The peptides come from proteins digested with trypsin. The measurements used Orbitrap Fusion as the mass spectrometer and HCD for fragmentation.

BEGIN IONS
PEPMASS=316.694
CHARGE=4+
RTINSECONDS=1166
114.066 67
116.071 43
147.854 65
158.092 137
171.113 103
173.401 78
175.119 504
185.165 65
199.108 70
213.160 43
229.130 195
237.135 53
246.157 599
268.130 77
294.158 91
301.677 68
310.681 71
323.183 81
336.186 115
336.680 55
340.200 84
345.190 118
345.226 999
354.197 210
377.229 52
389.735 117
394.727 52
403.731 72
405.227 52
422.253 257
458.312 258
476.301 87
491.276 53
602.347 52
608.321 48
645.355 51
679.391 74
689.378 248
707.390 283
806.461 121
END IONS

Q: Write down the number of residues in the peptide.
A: 12 residues long.

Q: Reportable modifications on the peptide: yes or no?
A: No, nothing to report.

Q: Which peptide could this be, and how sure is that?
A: KGHVPTSVLVAR
Confidence: very high, 99%

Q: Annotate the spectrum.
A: y1-NH3 (158.09) | internal-VA (171.11) | y1 (175.12) | internal-VL-CO (185.17) | internal-PT (199.11) | internal-VL (213.16) | y2-NH3 (229.13) | internal-HV (237.14) | y2 (246.16) | internal-GHV (294.16) | b6-H2O++ (301.68) | b6++ (310.68) | b3 (323.18) | b7-H2O++ (345.19) | y3 (345.23) | b7++ (354.20) | b8-H2O++ (394.73) | b8++ (403.73) | b4-NH3 (405.23) | b4 (422.25) | y4 (458.31) | b6-H2O (602.35) | a7 (679.39) | b7-H2O (689.38) | b7 (707.39) | b8 (806.46)

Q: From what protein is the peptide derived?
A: Trigger factor (tig, A0A0D8FY46), residues 47 to 58.